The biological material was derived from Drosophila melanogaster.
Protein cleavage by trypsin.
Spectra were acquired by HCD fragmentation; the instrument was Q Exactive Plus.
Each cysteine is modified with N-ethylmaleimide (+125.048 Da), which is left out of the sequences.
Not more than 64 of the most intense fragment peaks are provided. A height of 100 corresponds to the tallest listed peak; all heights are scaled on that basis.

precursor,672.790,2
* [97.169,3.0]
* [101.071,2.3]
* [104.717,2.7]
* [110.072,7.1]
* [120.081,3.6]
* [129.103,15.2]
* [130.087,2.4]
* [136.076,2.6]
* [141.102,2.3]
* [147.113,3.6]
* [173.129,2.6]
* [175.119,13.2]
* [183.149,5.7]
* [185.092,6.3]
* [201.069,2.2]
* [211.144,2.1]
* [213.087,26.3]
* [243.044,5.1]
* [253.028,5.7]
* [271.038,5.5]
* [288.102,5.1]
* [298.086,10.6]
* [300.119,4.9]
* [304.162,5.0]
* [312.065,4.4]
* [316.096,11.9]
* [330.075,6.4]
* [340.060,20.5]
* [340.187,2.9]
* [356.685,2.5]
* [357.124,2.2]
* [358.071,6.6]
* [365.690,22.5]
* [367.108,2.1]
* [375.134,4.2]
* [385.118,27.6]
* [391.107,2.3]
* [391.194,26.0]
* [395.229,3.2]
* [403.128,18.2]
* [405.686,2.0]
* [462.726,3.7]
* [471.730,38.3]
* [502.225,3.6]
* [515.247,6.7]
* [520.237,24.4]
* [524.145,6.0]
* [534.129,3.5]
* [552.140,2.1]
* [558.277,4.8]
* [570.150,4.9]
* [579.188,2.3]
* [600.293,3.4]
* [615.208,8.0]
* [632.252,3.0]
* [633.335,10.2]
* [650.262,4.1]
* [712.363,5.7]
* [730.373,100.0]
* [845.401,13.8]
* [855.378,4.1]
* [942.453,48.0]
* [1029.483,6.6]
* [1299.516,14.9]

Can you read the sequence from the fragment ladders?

The neutral mass is 1343.565 Da for the 2+ precursor at m/z 672.790.

y ions: C-terminus first, starting mass water plus a proton (19.018):
y1 175.119: +156.101 = R
y2 304.162: +129.043 = E
y3 391.194: +87.032 = S
y4 520.237: +129.043 = E
y6 730.373: +210.136 = maybe L/I + P; order not shown
y7 845.401: +115.028 = D
y8 942.453: +97.052 = P
y9 1029.483: +87.030 = S
MH+ exceeds the last y ion by 315.09, corresponding to maybe C(+125.05) + S; order not shown

b ions, from the N-terminus, starting at a proton (1.007):
b2 316.096: +315.089 = maybe C(+125.05) + S; order not shown
b3 403.128: +87.032 = S
b5 615.208: +212.080 = maybe D + P; order not shown

These steps get as far as [315.089]SPD[210.136]ESER, leaving the gaps open.

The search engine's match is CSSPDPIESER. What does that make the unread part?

C(+125.05)S weighs 315.089, for the gap of 315.089.
PI weighs 210.137, for the gap of 210.136.
Calculated mass 1343.566 Da; observed 1343.565 Da.

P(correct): 99%
Explained peaks: y(6) 730.37; y(8) 942.45; y(8) 2+ 471.73; b(3)-H2O 385.12; internal-PD 213.09; y(3) 391.19; y(4) 520.24; y(6) 2+ 365.69; b(3) 403.13; y(7) 845.40; y(1) 175.12; b(2) 316.10; b(2)-H2O 298.09; b(5) 615.21; y(9) 2+ 515.25; y(9) 1029.48; internal-SP 185.09; y(6)-H2O 712.36; internal-PI-CO 183.15; a(2) 288.10; y(2) 304.16; internal-SPD 300.12; a(3) 375.13; y(8)-H2O 2+ 462.73; y(4)-H2O 502.23; internal-PIE 340.19; y(6)-H2O 2+ 356.69; a(1) 201.07; internal-PI 211.14